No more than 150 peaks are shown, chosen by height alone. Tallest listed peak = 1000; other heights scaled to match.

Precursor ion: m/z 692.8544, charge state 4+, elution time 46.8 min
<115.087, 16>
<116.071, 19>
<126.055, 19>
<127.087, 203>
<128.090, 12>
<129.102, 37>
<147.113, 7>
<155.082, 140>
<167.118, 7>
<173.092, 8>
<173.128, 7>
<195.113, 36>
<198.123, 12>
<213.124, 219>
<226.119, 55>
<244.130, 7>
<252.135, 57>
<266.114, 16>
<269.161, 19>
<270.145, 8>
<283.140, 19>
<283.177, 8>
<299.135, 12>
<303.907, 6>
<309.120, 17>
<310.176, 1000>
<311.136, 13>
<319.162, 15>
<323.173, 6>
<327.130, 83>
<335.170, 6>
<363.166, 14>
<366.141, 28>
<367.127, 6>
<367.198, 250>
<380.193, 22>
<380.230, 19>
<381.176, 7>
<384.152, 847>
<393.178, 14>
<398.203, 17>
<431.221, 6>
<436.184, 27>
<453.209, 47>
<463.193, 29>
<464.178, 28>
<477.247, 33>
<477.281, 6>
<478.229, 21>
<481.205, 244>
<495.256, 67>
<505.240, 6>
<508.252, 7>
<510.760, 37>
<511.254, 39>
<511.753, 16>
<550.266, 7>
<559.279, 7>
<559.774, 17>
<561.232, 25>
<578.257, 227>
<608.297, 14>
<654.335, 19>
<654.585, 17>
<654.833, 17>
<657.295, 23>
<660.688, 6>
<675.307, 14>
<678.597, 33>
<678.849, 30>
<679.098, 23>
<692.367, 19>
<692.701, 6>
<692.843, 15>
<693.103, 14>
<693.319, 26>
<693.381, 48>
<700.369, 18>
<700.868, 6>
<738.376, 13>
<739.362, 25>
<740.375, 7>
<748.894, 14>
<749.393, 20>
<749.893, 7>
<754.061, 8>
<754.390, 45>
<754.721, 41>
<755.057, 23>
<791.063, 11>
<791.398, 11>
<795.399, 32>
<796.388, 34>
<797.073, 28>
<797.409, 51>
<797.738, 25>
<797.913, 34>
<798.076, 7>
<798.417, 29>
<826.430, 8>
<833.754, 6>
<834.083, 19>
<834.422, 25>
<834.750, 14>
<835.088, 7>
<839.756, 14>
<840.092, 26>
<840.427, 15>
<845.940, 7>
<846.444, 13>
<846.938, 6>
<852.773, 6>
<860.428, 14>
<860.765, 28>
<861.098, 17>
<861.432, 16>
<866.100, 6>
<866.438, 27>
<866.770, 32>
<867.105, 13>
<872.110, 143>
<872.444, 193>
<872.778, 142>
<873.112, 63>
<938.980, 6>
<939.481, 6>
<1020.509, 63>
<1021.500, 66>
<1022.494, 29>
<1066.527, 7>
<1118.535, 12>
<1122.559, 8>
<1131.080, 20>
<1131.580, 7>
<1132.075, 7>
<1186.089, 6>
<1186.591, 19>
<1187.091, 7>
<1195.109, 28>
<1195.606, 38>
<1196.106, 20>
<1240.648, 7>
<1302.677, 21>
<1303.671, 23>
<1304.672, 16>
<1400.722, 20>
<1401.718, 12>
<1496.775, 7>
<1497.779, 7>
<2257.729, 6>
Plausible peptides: {"GPPQQGGN(deam)RPQGPPPPGKPQGPPPQGDK": "40%", "GPPQQGGNRPQ(deam)GPPPPGKPQGPPPQGDK": "40%", "GPPQQGGNRPQGPPPPGKPQ(deam)GPPPQGDK": "5%"}
From protein: Basic salivary proline-rich protein 1 (PRB1, P04280); Taxon: Homo sapiens; Measured neutral mass: 2767.388 Da
Peak identities for the leading candidate:
127.09 → a2
128.09 → a2 isotope
129.10 → y1-18
147.11 → y1
155.08 → b2
244.13 → y2-18
252.14 → b3
283.14 → int. PQG
283.18 → int. PGK
319.16 → y3
323.17 → int. PPQ
363.17 → b4-17
380.19 → b4
380.23 → int. PPGK
398.20 → y8(2+)
477.25 → int. PQGPP
477.28 → int. PPPGK
508.25 → b5
510.76 → y10(2+)
559.77 → b11(2+)
654.34 → y26(4+)
654.59 → y26(4+) isotope
654.83 → y26(4+) 2nd isotope
678.60 → y27(4+)
678.85 → y27(4+) isotope
679.10 → y27(4+) 2nd isotope
700.37 → y14(2+)
700.87 → y14(2+) isotope
738.38 → y7
740.38 → y15-17(2+)
748.89 → y15(2+)
749.39 → y15(2+) isotope
749.89 → y15(2+) 2nd isotope
754.39 → y23(3+)
754.72 → y23(3+) isotope
755.06 → y23(3+) 2nd isotope
795.40 → y8
797.07 → y24(3+)
797.41 → y24(3+) isotope
797.74 → y24(3+) 2nd isotope
798.08 → y24(3+) 3rd isotope
839.76 → y25(3+)
840.09 → y25(3+) isotope
840.43 → y25(3+) 2nd isotope
866.44 → b18-17(2+)
872.11 → y26(3+)
872.44 → y26(3+) isotope
872.78 → y26(3+) 2nd isotope
873.11 → y26(3+) 3rd isotope
1020.51 → y10
1118.54 → b11
1122.56 → y23-17(2+)
1131.08 → y23(2+)
1131.58 → y23(2+) isotope
1132.08 → y23(2+) 2nd isotope
1186.09 → y24-18(2+)
1186.59 → y24-17(2+)
1187.09 → y24-17(2+) isotope
1195.11 → y24(2+)
1195.61 → y24(2+) isotope
1196.11 → y24(2+) 2nd isotope
1302.68 → y13
1303.67 → y13 isotope
1304.67 → y13 2nd isotope
1496.78 → y15
1497.78 → y15 isotope

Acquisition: The sample analysed here came from Homo sapiens. Conditions of this sample: material: stimulated saliva; extract: LysC and trypsin digest; method: nano-LC C18 reversed phase, Q Exactive HF, top12 DDA HCD. Fragmented by HCD.